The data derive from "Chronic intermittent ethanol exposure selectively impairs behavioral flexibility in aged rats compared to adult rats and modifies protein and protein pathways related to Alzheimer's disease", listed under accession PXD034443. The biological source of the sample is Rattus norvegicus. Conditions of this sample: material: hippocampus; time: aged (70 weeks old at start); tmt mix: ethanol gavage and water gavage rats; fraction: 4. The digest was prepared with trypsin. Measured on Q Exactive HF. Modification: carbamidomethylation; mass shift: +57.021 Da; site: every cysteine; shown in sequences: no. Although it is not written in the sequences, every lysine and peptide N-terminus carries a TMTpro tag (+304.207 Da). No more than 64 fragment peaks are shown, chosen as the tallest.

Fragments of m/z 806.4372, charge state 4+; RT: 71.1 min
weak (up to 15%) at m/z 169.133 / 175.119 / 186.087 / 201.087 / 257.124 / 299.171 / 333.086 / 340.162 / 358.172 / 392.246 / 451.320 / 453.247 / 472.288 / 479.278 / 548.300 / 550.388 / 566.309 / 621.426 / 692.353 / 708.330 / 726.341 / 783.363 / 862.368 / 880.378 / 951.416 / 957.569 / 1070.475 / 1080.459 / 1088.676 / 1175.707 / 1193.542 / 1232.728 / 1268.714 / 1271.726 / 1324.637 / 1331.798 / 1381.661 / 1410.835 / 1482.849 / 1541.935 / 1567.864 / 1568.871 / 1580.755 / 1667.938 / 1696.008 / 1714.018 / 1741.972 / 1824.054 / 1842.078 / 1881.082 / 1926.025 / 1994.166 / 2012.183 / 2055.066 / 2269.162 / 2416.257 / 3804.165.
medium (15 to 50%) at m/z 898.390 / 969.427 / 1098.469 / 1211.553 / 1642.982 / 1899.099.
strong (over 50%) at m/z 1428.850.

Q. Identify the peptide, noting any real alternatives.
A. SSSCGDAELLGQATLPVGSPSKPLSR
Assignment confidence: 0.99
Close rivals: -

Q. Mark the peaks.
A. 175.119 [y1], 472.288 [y4], 1088.676 [y7], 1175.707 [y8], 1232.728 [y9], 1331.798 [y10], 1428.850 [y11], 1541.935 [y12], 1642.982 [y13], 1714.018 [y14], 1842.078 [y15], 1899.099 [y16], 2012.183 [y17], 392.246 [b1], 479.278 [b2], 566.309 [b3], 726.341 [b4], 783.363 [b5], 898.390 [b6], 969.427 [b7], 1098.469 [b8], 1211.553 [b9], 1324.637 [b10], 1381.661 [b11], 1580.755 [b13], 1410.835 [y11-H2O], 1696.008 [y14-H2O], 1824.054 [y15-H2O], 1881.082 [y16-H2O], 1994.166 [y17-H2O], 548.300 [b3-H2O], 708.330 [b4-H2O], 880.378 [b6-H2O], 951.416 [b7-H2O], 1080.459 [b8-H2O], 1193.542 [b9-H2O], 1070.475 [a8], 186.087 [GQ internal], 201.087 [AE internal], 257.124 [GQA internal], 299.171 [LGQ internal], 333.086 [CGD internal], 358.172 [GQAT internal]